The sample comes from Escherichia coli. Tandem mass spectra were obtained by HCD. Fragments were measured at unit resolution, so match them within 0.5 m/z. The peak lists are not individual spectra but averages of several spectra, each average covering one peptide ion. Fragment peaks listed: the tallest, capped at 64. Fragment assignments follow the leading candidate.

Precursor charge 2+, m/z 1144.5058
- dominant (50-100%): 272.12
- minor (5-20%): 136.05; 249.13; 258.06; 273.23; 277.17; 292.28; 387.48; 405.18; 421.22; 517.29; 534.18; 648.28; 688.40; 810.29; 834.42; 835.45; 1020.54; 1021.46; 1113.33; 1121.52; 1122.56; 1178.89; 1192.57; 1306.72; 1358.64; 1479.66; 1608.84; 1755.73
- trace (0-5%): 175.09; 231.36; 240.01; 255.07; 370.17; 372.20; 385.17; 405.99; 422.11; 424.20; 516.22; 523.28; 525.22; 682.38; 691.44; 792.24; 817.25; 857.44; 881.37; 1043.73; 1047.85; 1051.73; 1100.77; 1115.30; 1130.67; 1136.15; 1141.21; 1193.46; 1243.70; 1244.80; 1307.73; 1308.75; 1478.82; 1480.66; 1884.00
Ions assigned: y1 (175.09) | y2 (272.12) | y5 (648.28) | y6 (834.42) | y7 (1020.54) | y8 (1121.52) | y9 (1192.57) | y10 (1306.72) | b2 (277.17) | b3 (405.18) | b6 (810.29) | y2-NH3 (255.07) | y3-NH3 (370.17) | b6-H2O (792.24) | a2 (249.13) | immonium Y (136.05) | b3 iso1 (405.99) | y8 iso1 (1122.56) | y9 iso1 (1193.46) | y10 iso1 (1307.73)
Ranking:
  IYQEFEGDNATWWNFDPR, almost certain
PTMs: none
Chemical formula: C106H138N26O32
Intensity explained: 51%
Protein: RNA polymerase-associated protein RapA (rapA, P60240)
Order not shown by the fragments: I1-Y2, E4-E6, G7-D8, N14-D16